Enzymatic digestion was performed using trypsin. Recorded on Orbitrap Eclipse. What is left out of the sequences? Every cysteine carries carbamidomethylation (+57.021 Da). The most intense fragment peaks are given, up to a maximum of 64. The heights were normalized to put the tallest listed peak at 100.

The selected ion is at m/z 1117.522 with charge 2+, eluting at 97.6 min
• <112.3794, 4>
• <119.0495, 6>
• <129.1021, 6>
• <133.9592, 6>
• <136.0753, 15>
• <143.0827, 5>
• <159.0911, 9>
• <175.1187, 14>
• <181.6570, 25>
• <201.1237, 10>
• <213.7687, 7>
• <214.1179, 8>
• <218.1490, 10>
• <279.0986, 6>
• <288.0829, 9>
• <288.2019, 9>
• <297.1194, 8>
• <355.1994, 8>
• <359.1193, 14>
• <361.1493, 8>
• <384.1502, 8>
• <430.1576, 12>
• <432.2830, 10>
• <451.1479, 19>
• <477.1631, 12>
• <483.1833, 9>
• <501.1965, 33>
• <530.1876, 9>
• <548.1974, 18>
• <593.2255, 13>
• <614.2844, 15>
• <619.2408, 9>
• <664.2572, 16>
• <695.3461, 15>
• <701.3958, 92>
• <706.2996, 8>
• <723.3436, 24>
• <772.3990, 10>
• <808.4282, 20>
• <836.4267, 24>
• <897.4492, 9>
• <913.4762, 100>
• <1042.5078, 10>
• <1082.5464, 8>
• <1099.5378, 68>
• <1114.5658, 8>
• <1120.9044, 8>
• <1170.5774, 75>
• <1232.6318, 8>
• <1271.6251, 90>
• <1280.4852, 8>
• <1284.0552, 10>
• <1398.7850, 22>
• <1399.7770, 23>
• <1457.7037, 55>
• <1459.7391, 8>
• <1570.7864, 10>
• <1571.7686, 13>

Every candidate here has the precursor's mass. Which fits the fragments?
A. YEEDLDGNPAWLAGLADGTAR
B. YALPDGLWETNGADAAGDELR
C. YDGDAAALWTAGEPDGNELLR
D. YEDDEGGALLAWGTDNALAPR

Candidate C.

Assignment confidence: high, 99%
Peaks accounted for: 136.0753 Imm-Y, 143.0827 int(AA), 159.0911 Imm-W, 175.1187 y1, 214.1179 int(AAA), 279.0986 b2, 288.0829 int(DGD), 288.2019 y2, 359.1193 int(DGDA), 384.1502 int(PDGN), 451.1479 b4, 593.2255 b6, 664.2572 b7, 701.3958 y6, 913.4762 y8, 1042.5078 y9, 1099.5378 y10, 1170.5774 y11, 1271.6251 y12, 1457.7037 y13, 1570.7864 y14
Likely interfering peptide: SIAEQGHLPAEVLDTAAVTIAK, charge 2, m/z 1117.61; its peaks: 201.1237 b2, 218.1490 y2, 432.2830 y4, 723.3436 b7, 836.4267 b8, 1232.6318 b12, 1398.7850 y14